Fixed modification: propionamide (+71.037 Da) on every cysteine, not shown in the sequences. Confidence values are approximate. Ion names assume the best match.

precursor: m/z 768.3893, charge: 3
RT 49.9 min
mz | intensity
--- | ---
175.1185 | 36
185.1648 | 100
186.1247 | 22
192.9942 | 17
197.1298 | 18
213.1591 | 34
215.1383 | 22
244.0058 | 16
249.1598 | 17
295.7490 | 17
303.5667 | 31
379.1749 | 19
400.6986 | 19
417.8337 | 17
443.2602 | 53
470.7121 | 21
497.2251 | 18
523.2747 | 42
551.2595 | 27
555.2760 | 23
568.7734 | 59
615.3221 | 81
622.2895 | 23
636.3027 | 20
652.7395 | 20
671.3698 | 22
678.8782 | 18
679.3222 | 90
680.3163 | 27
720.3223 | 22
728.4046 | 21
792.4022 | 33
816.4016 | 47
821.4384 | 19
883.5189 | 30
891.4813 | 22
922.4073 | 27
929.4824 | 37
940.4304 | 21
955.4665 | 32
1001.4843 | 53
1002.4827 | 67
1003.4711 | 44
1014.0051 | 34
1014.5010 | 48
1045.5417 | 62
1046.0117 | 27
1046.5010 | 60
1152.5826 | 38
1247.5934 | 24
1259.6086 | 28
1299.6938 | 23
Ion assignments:
m/z 175.1185: y1
m/z 185.1648: a2
m/z 213.1591: b2
m/z 379.1749: y3
m/z 551.2595: y5
m/z 615.3221: y7-CH4SO
m/z 679.3222: y7
m/z 728.4046: y8-CH4SO
m/z 792.4022: y8
m/z 955.4665: y9
m/z 1014.0051: y19-CH4SO^2+
m/z 1014.5010: y19-CH4SO^2+ iso1
m/z 1046.0117: y19^2+
ID: VIPSIQHM[Oxidation]ETPVYLGATAGM[Oxidation]R
ID confidence: 0.90
Alternative assignments: none in contention
Molecular formula: C100H163N27O31S2
Calculated mass: 2302.1450 Da
Precursor mass error: +0.5 ppm
Bond coverage: 7 of 20
Source protein: Ectonucleoside triphosphate diphosphohydrolase 1 (ENTPD1, O18956)
Organism: Bos taurus
Measured neutral mass: 2302.146 Da

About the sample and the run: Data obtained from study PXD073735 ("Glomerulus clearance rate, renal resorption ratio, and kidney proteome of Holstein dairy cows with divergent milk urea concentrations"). Species of origin: Bos taurus. Proteolytic enzyme: trypsin. The spectra were recorded on Q Exactive HF.